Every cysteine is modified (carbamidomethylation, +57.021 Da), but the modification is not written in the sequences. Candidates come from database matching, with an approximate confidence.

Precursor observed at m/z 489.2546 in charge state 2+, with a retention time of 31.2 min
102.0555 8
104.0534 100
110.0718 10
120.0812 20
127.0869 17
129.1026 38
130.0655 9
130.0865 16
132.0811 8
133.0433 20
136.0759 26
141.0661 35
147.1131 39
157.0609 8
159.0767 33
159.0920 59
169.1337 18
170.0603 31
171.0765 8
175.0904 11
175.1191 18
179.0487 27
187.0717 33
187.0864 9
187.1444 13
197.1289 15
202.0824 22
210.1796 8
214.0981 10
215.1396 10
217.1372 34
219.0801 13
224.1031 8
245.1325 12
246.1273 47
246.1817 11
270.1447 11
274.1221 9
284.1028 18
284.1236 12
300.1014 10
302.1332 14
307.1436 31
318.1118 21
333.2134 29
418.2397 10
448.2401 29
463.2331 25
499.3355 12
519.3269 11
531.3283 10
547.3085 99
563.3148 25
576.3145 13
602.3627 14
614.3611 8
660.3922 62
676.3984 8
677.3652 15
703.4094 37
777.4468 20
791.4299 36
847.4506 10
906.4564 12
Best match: ADMIVDSVK (prob. 99%)
Theoretical neutral mass: 976.4899 Da
Protein: Hematopoietic prostaglandin D synthase-like isoform X1 (LOC116306881, A0A6P8J0A8)
Measured neutral mass: 976.495 Da
Residues the ladder does not order: none
Annotation:
102.0555 8 none
104.0534 100 imm M
110.0718 10 none
120.0812 20 none
127.0869 17 none
129.1026 38 y1-H2O
130.0655 9 none
130.0865 16 y1-NH3
132.0811 8 none
133.0433 20 none
136.0759 26 none
141.0661 35 none
147.1131 39 y1
157.0609 8 none
159.0767 33 a2
159.0920 59 none
169.1337 18 none
170.0603 31 none
171.0765 8 none
175.0904 11 none
175.1191 18 none
179.0487 27 none
187.0717 33 b2
187.0864 9 none
187.1444 13 none
197.1289 15 none
202.0824 22 none
210.1796 8 none
214.0981 10 none
215.1396 10 none
217.1372 34 none
219.0801 13 none
224.1031 8 none
245.1325 12 none
246.1273 47 none
246.1817 11 y2
270.1447 11 none
274.1221 9 none
284.1028 18 none
284.1236 12 int VDS-H2O
300.1014 10 b3-H2O
302.1332 14 int VDS
307.1436 31 none
318.1118 21 b3
333.2134 29 y3
418.2397 10 none
448.2401 29 y4
463.2331 25 none
499.3355 12 none
519.3269 11 none
531.3283 10 none
547.3085 99 y5
563.3148 25 none
576.3145 13 none
602.3627 14 none
614.3611 8 none
660.3922 62 y6
676.3984 8 none
677.3652 15 none
703.4094 37 none
777.4468 20 none
791.4299 36 y7
847.4506 10 none
906.4564 12 y8

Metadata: Sample species: Actinia fragacea. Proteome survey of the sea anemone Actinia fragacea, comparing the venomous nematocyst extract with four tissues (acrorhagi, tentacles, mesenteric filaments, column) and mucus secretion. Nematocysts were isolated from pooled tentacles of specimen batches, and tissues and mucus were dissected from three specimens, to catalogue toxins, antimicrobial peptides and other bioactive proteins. Digestion protease: trypsin. MS/MS on Q Exactive HF, fragmentation by HCD.